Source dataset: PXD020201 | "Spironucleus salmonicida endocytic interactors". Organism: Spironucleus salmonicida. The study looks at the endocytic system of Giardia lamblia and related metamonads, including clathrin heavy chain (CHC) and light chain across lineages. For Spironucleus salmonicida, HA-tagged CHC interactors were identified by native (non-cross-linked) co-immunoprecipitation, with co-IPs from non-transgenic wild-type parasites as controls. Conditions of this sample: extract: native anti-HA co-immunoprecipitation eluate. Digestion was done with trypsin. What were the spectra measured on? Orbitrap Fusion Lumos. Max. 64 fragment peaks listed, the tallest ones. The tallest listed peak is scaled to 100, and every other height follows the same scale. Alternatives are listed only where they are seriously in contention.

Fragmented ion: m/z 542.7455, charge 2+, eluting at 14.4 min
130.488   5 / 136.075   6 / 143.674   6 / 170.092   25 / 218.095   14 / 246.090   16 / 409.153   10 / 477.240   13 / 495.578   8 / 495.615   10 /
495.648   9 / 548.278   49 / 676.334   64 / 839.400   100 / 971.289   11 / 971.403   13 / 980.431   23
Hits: {"NMYQASQSR": "99%"}
PTMs: none; Calculated mass: 1083.4767 Da; Error: -0.3 ppm; Bonds covered: 4 of 8; Protein: Structural maintenance of chromosomes protein (SS50377_12751, V6LU68); Location: 291-299; Protein's organism: Spironucleus salmonicida; Measured neutral mass: 1083.476 Da; Residues the ladder does not order: N1-M2, S6-R9
Annotated peaks: 136.075 -> imm Y, 218.095 -> a2, 246.090 -> b2, 409.153 -> b3, 477.240 -> y4, 548.278 -> y5, 676.334 -> y6, 839.400 -> y7